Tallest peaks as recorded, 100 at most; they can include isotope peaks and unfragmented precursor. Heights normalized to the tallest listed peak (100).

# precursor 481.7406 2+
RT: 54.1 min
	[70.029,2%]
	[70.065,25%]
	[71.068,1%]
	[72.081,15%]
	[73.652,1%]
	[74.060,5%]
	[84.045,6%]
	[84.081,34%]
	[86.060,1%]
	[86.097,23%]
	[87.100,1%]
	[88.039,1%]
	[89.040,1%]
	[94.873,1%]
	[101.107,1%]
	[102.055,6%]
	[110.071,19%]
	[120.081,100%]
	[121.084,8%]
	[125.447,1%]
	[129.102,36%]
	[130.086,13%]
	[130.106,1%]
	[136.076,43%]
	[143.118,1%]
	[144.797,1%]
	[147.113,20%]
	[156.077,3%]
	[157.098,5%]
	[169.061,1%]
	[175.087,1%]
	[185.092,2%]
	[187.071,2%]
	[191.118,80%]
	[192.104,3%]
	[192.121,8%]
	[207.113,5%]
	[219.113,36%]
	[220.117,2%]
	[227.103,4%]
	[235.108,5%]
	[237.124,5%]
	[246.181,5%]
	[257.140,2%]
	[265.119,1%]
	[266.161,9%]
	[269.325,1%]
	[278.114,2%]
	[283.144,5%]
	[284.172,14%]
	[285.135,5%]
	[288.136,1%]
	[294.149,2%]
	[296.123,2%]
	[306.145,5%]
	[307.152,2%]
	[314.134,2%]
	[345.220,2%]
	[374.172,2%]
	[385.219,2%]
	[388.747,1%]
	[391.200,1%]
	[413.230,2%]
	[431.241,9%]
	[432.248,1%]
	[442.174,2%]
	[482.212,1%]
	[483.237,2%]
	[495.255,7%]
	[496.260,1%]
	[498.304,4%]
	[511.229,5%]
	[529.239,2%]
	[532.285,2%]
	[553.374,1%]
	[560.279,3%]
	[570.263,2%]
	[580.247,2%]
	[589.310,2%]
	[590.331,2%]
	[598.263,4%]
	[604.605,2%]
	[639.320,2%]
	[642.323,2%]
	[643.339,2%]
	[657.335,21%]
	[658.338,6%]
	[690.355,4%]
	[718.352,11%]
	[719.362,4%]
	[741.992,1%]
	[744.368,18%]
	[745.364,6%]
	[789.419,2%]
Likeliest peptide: AFSPEFHK
Chance of being right: 0.99
Modifications: none; Calculated monoisotopic mass: 961.4658 Da; Bonds covered: 6 of 7; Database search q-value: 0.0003; Neutral mass: 961.467 Da; Order not fixed by the main ion series: A1-F2
Peaks accounted for: 147.113 y1, 284.172 y2, 431.241 y3, 560.279 y4, 657.335 y5, 744.368 y6, 219.113 b2, 306.145 b3, 129.102 y1-18, 130.086 y1-17, 266.161 y2-18, 413.230 y3-18, 639.320 y5-18, 288.136 b3-18, 191.118 a2, 157.098 SP-28 internal, 185.092 SP internal, 207.113 FS-28 internal, 227.103 PE internal, 235.108 FS internal, 257.140 FH-28 internal, 285.135 FH internal, 296.123 SPE-18 internal, 314.134 SPE internal, 374.172 PEF internal, 511.229 PEFH internal, 70.065 P immonium, 84.045 E-18 immonium, 84.081 K-17 immonium, 101.107 K immonium, 102.055 E immonium, 110.071 H immonium, 120.081 F immonium, 71.068 P immonium isotope, 121.084 F immonium isotope, 130.106 y1-18 isotope, 192.121 a2 isotope, 220.117 b2 isotope, 432.248 y3 isotope, 658.338 y5 isotope, 745.364 y6 isotope

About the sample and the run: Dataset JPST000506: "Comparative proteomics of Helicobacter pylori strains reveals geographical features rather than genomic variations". Sample conditions: organism: Helicobacter pylori. The enzyme used for digestion was trypsin.